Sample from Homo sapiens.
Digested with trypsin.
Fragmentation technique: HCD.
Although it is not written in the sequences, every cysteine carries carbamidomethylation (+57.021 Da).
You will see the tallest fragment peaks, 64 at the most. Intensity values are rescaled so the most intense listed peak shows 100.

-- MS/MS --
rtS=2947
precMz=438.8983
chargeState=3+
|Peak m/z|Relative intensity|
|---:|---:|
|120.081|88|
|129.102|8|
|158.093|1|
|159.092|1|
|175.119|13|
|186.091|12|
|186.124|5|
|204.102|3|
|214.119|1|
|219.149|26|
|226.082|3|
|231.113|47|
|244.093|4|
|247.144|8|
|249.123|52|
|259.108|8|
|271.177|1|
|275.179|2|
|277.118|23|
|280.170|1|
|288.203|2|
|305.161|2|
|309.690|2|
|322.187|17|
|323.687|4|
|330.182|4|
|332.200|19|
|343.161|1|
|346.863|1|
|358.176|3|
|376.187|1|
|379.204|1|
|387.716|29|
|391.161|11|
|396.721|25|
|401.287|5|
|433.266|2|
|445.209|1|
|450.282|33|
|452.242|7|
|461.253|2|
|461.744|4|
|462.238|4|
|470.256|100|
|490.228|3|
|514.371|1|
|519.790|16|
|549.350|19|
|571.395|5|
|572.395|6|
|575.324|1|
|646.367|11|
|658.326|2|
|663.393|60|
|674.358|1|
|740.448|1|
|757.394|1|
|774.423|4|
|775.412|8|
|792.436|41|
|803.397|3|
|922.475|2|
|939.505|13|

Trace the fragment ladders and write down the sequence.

The 3+ precursor at m/z 438.8983 corresponds to a neutral mass of 1313.673 Da.

From the C-terminus, the y series, with water plus one proton (19.018) as its origin:
y1 175.119: +156.101 = R
y2 322.187: +147.068 = F
y3 450.282: +128.095 = K
y4 549.350: +99.068 = V
y5 663.393: +114.043 = N
y6 792.436: +129.043 = E
y7 939.505: +147.069 = F
Between the last y ion and the whole peptide (MH+): 375.18 = an unassigned stretch

Starting from a proton (1.007), the b series reads from the N-terminus:
b2 277.118: +276.111 = a gap (could be E + F, in either order)
b3 376.187: +99.069 = V

That gives {276.111}VFENVKFR; these steps do not settle the rest.

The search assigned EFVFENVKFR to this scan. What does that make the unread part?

EF accounts for the 276.111 gap (calc. 276.111).
Total: 1313.677 Da calculated, 1313.673 Da from the precursor.

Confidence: very strong
Peak labels: imm F at 120.08; y1-NH3+ at 158.09; y1+ at 175.12; NV-CO internal at 186.12; NV internal at 214.12; FV-CO internal at 219.15; EN-H2O internal at 226.08; EN internal at 244.09; FV internal at 247.14; a2+ at 249.12; b2-H2O+ at 259.11; y4++ at 275.18; b2+ at 277.12; y2-NH3+ at 305.16; y2+ at 322.19; y5-NH3++ at 323.69; y5++ at 332.20; ENV internal at 343.16; y8+++ at 346.86; b3-H2O+ at 358.18; b3+ at 376.19; y6-H2O++ at 387.72; FEN internal at 391.16; y6++ at 396.72; y3+ at 450.28; y7-H2O++ at 461.25; y7-NH3++ at 461.74; y7++ at 470.26; VFEN internal at 490.23; y8++ at 519.79; y4+ at 549.35; y5-NH3+ at 646.37; y5+ at 663.39; y6-H2O+ at 774.42; y6-NH3+ at 775.41; y6+ at 792.44; y7-NH3+ at 922.48; y7+ at 939.51